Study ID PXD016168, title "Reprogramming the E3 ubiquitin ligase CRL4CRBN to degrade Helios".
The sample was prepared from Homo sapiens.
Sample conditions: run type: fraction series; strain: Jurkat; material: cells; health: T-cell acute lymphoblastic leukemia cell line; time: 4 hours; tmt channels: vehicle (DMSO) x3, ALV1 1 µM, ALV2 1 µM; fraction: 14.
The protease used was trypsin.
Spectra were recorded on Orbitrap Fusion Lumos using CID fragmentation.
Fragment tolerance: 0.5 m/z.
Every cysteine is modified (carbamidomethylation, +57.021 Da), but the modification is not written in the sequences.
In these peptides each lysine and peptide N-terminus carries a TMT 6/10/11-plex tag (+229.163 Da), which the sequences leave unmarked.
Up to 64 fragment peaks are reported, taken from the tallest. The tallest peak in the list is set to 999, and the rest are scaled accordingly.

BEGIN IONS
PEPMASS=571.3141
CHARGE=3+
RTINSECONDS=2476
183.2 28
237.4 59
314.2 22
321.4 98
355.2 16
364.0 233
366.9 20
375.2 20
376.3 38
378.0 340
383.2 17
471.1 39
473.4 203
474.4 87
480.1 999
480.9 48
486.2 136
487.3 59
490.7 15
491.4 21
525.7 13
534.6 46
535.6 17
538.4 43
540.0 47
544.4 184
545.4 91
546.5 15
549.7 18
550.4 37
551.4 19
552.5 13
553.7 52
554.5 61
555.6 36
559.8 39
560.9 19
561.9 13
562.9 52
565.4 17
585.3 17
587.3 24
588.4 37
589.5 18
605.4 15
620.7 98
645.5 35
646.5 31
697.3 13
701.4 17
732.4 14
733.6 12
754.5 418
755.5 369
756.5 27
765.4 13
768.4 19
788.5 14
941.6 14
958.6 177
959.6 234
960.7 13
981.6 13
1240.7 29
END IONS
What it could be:
#1 EGQPIPESGDPK [very strong, 99%]
Chemical formula: C69[13C]8H124N16[15N]2O25; Intensity explained: 59%; Bonds covered: 7 of 11; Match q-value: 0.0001; Organism: Homo sapiens; Precursor neutral mass: 1710.920 Da
Interpreted peaks: 376.3 is y1 +K; 473.4 is y2 +P; 237.4 is y2++; 588.4 is y3 +D; 645.5 is y4 +G; 958.6 is y7 +PES; 480.1 is y7++; 544.4 is b3 +EGQ; 321.4 is b4++ +P; 754.5 is b5 +I; 378.0 is b5++; 534.6 is b8++ +PES; 562.9 is b9++ +G; 620.7 is b10++ +D; 553.7 is b9-H2O++; 474.4 is y2 iso1; 589.5 is y3 iso1